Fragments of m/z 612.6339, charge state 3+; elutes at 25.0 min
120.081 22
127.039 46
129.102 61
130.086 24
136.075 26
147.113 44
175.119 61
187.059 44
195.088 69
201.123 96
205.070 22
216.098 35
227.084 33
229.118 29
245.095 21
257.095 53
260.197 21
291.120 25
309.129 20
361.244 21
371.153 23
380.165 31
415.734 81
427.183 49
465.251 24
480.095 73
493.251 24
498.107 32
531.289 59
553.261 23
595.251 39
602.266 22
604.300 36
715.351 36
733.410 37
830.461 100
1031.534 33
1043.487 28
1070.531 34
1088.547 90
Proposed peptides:
- DLSQESSSTAPGSEVTIK [strong, 90%]
Molecular formula: C75H126N20O33
Bonds covered: 6 of 17
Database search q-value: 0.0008
Taxon: Homo sapiens
Residues the ladder does not order: D1-L2, S3-A10, G12-V15
Explained peaks: 129.102: y1-H2O; 130.086: y1-NH3; 147.113: y1; 201.123: a2; 229.118: b2; 260.197: y2; 361.244: y3; 371.153: int(PGSE); 415.734: y8(2+); 427.183: b4-NH3; 733.410: y7; 830.461: y8

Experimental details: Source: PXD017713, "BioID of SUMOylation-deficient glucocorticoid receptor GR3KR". Species of origin: Homo sapiens. Recorded for this sample: strain: Flp-In 293 T-REx; material: cells; genotype: BirA*-GR3KR SUMOylation-deficient glucocorticoid receptor (K277,293,703R), tetracycline-inducible; treatment: dexamethasone; time: 6 h; extract: Strep-Tactin biotin pull-down. Proteins were digested with trypsin. The fragmentation method was HCD, and the measurements were made on LTQ Orbitrap Elite.